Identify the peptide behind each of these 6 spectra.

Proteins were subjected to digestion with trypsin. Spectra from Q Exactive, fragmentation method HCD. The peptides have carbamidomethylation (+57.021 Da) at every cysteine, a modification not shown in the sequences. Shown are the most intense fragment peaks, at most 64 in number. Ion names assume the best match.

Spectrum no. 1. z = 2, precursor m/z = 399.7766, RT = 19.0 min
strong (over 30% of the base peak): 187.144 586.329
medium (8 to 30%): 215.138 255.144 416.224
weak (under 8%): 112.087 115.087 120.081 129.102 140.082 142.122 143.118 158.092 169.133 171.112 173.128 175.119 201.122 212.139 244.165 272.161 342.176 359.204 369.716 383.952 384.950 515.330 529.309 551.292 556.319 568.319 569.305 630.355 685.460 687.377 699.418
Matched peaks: 244.165 y2 +PK; 685.460 y6; 201.122 b2 +LS; 129.102 y1-H2O; 173.128 a2
Peptide: LSILKPK, probability 0.90
Modified residues: none | Neutral mass: 797.539 Da

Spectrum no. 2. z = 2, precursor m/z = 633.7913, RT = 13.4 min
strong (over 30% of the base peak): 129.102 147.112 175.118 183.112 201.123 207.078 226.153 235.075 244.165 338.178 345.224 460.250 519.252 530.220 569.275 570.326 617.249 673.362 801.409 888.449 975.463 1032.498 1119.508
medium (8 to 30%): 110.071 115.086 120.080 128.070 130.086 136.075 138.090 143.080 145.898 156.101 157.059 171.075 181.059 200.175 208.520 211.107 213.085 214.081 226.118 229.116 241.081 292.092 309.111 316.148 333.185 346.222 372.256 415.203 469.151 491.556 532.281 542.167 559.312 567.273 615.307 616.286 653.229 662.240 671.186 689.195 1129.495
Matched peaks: 175.118 y1 +R; 345.224 y3 +GL; 460.250 y4 +D; 559.312 y5 +V; 673.362 y6 +N; 801.409 y7 +Q; 888.449 y8 +S; 1032.498 y10 +GS; 235.075 b2 +M(ox)S; 292.092 b3 +G; 171.075 b2-CH4SO; 530.220 b6-CH4SO; 207.078 a2
Peptide: M(ox)SGSSQNVDGLR, probability 0.99
Modified residues: oxidation on M1 | Neutral mass: 1265.568 Da

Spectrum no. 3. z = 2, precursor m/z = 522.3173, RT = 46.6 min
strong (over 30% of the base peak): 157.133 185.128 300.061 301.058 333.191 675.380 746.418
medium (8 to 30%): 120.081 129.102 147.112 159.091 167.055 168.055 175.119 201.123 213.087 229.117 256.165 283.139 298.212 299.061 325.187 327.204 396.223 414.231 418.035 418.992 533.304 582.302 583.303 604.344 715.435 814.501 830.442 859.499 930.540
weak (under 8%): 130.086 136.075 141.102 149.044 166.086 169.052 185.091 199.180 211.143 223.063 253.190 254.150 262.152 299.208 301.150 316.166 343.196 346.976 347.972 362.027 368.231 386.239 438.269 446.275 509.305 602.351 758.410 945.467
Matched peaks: 147.112 y1 +K; 333.191 y2 +W; 446.275 y3 +I; 533.304 y4 +S; 604.344 y5 +A; 675.380 y6 +A; 746.418 y7 +A; 859.499 y8 +I; 930.540 y9 +A; 185.128 b2 +LA; 298.212 b3 +I; 129.102 y1-H2O; 130.086 y1-NH3; 316.166 y2-NH3; 157.133 a2; 201.123 internal-SI; 256.165 internal-AIA; 301.150 internal-AAAS; 327.204 internal-AIAA; 343.196 internal-AASI; 159.091 Imm-W
Peptide: LAIAAASIWK, probability 0.99
Modified residues: none | Neutral mass: 1042.620 Da

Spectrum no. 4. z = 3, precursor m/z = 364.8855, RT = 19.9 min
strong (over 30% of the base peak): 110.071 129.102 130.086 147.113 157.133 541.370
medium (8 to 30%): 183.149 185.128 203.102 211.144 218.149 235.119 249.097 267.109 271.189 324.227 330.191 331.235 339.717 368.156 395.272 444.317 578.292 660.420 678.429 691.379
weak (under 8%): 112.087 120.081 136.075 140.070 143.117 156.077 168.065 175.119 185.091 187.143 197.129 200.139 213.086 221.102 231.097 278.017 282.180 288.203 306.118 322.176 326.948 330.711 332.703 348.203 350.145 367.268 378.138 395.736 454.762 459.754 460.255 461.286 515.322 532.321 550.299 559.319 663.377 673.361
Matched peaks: 147.113 y1 +K; 218.149 y2 +A; 331.235 y3 +I; 444.317 y4 +L; 541.370 y5 +P; 271.189 y5++; 678.429 y6 +H; 339.717 y6++; 454.762 y8++ +TE; 185.128 b2 +AL; 129.102 y1-H2O; 130.086 y1-NH3; 200.139 y2-H2O; 157.133 a2; 183.149 internal-PL-CO; 203.102 internal-TE-CO; 211.144 internal-PL; 213.086 internal-TE-H2O; 231.097 internal-TE; 235.119 internal-HP; 249.097 internal-EH-H2O; 267.109 internal-EH; 324.227 internal-PLI; 348.203 internal-HPL; 350.145 internal-TEH-H2O; 368.156 internal-TEH; 461.286 internal-HPLI; 110.071 Imm-H
Peptide: ALTEHPLIAK, probability 0.99
Modified residues: none | Neutral mass: 1091.635 Da

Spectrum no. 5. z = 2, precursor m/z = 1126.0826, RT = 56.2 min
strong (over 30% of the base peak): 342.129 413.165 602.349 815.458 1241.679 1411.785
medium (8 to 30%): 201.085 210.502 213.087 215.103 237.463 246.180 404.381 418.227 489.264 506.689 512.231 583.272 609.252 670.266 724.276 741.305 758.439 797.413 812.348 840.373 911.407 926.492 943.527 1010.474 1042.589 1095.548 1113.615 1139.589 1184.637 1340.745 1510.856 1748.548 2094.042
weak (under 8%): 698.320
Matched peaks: 246.180 y2 +VK; 418.227 y4 +GD; 489.264 y5 +A; 602.349 y6 +L; 758.439 y8 +GV; 815.458 y9 +G; 943.527 y10 +Q; 1042.589 y11 +V; 1113.615 y12 +A; 1241.679 y14 +GA; 1340.745 y15 +V; 1411.785 y16 +A; 1510.856 y17 +V; 215.103 b2 +DV; 670.266 b6; 741.305 b7 +A; 840.373 b8 +V; 911.407 b9 +A; 1010.474 b10 +V; 926.492 y10-NH3; 724.276 b7-NH3; 201.085 internal-EA; 213.087 internal-PD; 342.129 internal-PDE; 413.165 internal-PDEA; 512.231 internal-PDEAV; 583.272 internal-PDEAVA
Peptide: DVNPDEAVAVGAAVQGGVLAGDVK, probability 0.99
Modified residues: none | Neutral mass: 2250.151 Da

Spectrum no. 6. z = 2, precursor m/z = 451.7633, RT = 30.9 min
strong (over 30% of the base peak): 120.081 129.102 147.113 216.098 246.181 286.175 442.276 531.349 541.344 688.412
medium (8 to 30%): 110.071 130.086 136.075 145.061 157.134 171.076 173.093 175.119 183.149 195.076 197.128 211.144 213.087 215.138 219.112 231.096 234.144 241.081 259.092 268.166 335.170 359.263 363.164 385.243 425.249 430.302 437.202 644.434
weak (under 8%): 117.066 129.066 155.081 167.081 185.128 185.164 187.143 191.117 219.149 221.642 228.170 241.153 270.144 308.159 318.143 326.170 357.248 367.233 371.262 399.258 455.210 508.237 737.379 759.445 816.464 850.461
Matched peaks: 147.113 y1 +K; 246.181 y2 +V; 359.263 y3 +L; 430.302 y4 +A; 531.349 y5 +T; 644.434 y6 +I; 259.092 b2 +EE; 129.102 y1-H2O; 130.086 y1-NH3; 228.170 y2-H2O; 241.081 b2-H2O; 455.210 b4-H2O; 231.096 a2; 268.166 internal-ITA-H2O; 286.175 internal-ITA; 385.243 internal-TALV; 399.258 internal-ITAL
Peptide: EEITALVK, probability 0.99
Modified residues: none | Neutral mass: 901.512 Da